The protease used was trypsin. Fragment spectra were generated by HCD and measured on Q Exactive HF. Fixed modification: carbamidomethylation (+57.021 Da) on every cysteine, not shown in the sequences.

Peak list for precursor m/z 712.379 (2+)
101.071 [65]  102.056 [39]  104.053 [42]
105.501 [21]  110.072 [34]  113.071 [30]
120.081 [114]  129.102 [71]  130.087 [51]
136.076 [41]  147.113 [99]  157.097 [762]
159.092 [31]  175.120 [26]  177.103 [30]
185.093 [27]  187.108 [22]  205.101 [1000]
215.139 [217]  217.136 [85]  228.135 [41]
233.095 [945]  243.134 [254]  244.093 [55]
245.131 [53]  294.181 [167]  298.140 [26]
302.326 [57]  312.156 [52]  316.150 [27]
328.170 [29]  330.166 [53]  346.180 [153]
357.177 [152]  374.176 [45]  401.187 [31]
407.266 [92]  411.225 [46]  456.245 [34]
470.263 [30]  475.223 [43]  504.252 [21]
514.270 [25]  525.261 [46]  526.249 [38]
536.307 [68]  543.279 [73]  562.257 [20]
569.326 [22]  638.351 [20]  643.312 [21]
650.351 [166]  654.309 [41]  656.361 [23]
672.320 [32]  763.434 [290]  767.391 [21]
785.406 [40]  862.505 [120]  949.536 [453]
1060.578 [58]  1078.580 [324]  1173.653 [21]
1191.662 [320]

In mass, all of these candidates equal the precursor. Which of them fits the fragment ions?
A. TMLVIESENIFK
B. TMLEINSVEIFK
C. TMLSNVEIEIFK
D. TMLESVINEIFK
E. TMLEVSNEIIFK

Candidate D, TMLESVINEIFK.

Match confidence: 99%
Ions assigned: 147.113 is y1; 294.181 is y2; 407.266 is y3; 536.307 is y4; 650.351 is y5; 763.434 is y6; 862.505 is y7; 949.536 is y8; 1078.580 is y9; 1191.662 is y10; 233.095 is b2; 346.180 is b3; 475.223 is b4; 562.257 is b5; 129.102 is y1-H2O; 130.087 is y1-NH3; 1173.653 is y10-H2O; 328.170 is b3-H2O; 643.312 is b6-H2O; 205.101 is a2; 187.108 is int. SV; 215.139 is int. LE-CO; 217.136 is int. ML-CO; 228.135 is int. IN; 243.134 is int. LE; 244.093 is int. NE; 245.131 is int. ML; 298.140 is int. ESV-H2O; 312.156 is int. LES-H2O; 316.150 is int. ESV; 330.166 is int. LES; 357.177 is int. INE; 374.176 is int. MLE; 456.245 is int. VINE; 470.263 is int. INEI; 102.056 is Imm-E; 104.053 is Imm-M; 120.081 is Imm-F